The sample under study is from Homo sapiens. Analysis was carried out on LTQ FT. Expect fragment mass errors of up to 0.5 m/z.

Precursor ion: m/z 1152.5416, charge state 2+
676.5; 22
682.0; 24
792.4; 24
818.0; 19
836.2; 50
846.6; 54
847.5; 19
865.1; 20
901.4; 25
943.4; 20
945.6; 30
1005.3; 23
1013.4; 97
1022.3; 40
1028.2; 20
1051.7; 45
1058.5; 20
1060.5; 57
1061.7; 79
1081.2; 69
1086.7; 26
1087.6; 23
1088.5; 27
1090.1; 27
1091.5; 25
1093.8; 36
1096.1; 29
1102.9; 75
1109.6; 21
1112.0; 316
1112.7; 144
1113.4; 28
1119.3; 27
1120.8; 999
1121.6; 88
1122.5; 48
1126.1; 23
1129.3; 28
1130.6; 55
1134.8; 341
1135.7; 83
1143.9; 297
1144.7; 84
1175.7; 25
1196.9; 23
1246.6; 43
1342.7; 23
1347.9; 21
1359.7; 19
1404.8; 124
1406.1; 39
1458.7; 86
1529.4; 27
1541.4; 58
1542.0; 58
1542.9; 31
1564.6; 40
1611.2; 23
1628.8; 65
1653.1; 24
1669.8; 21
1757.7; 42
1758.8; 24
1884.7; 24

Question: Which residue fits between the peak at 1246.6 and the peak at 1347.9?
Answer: Spacing 101.3 -> threonine (T), residue mass 101.0.

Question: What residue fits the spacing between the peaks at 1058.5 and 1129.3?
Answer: Difference 70.8, in line with alanine (A) (residue mass 71.0).

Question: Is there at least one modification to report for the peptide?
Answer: Yes. Modification list: oxidation on M4.

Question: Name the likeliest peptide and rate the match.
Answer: NASM[Oxidation]NTQHGTATEVAVETTTPK [99%]

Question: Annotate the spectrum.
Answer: 676.5 = y6, 846.6 = y8, 945.6 = y9, 1175.7 = y11, 1246.6 = y12, 1347.9 = y13, 1404.8 = y14, 1669.8 = y16, 1058.5 = b10, 1129.3 = b11, 1359.7 = b13, 1458.7 = b14, 1628.8 = b16, 1757.7 = b17, 1112.7 = b11-NH3, 1342.7 = b13-NH3, 1143.9 = precursor-H2O²⁺, 847.5 = y8+i, 1758.8 = b17+i

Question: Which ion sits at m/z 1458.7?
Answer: The peak at m/z 1458.7 is assigned to b14, which represents the first 14 residues (NASMNTQHGTATEV), charge 1+.

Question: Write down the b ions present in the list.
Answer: b10, b11, b13, b14, b16 and b17.